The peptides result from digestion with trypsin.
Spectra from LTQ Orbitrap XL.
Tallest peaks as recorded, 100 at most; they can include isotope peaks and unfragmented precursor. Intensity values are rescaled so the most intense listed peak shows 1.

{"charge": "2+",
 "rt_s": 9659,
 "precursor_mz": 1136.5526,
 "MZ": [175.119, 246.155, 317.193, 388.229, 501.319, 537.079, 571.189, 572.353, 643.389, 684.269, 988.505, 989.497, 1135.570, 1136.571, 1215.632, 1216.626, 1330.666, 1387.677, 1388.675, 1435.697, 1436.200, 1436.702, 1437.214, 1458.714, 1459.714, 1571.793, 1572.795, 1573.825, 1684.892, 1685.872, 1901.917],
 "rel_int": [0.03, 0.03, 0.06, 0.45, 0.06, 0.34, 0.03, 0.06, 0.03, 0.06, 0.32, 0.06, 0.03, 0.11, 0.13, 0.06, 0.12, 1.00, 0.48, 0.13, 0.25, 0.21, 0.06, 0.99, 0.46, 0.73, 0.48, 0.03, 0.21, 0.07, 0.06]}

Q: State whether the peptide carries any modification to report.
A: Yes - carbamidomethylation on C6.

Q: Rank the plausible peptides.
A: GAQNGC(cam)ILAGDNISEEAAIAAAR
Probability correct: 99%

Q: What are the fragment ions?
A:
175.119,y1
246.155,y2
317.193,y3
388.229,y4
501.319,y5
572.353,y6
643.389,y7
988.505,y10
1215.632,y12
1330.666,y13
1387.677,y14
1458.714,y15
1571.793,y16
1684.892,y17
1901.917,y19
571.189,b6-17
684.269,b7-17
1216.626,y12 M+1
1388.675,y14 M+1
1459.714,y15 M+1
1572.795,y16 M+1

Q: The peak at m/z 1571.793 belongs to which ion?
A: The peak at m/z 1571.793 is the ion y16, which here means the last 16 residues (LAGDNISEEAAIAAAR), charge 1+.